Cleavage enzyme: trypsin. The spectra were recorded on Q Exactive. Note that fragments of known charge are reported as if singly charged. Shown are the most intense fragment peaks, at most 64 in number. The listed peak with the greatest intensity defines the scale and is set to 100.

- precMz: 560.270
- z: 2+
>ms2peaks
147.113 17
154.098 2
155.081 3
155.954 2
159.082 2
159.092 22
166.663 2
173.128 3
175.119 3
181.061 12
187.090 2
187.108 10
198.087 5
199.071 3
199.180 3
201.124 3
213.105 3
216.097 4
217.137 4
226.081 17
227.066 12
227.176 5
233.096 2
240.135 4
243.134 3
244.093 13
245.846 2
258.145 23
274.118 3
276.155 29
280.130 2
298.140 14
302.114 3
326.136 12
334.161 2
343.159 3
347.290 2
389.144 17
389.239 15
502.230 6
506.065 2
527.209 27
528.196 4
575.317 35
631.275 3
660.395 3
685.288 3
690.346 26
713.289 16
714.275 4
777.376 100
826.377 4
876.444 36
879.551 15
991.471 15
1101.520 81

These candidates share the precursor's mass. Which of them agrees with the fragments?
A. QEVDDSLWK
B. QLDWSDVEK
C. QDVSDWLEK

It is C, QDVSDWLEK. The number of matched b and y ions is 2 for A, 3 for B and 10 for C.

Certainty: confident, 99%
Assignments:
147.11: y(1)
276.16: y(2)
389.24: y(3)
575.32: y(4)
690.35: y(5)
777.38: y(6)
876.44: y(7)
991.47: y(8)
244.09: b(2)
343.16: b(3)
258.15: y(2)-H2O
226.08: b(2)-H2O
227.07: b(2)-NH3
326.14: b(3)-NH3
527.21: b(5)-H2O
528.20: b(5)-NH3
713.29: b(6)-H2O
714.28: b(6)-NH3
826.38: b(7)-H2O
216.10: a(2)
187.11: VS internal
243.13: LE internal
274.12: DW-CO internal
302.11: DW internal
389.14: SDW internal
502.23: SDWL internal
159.09: W immonium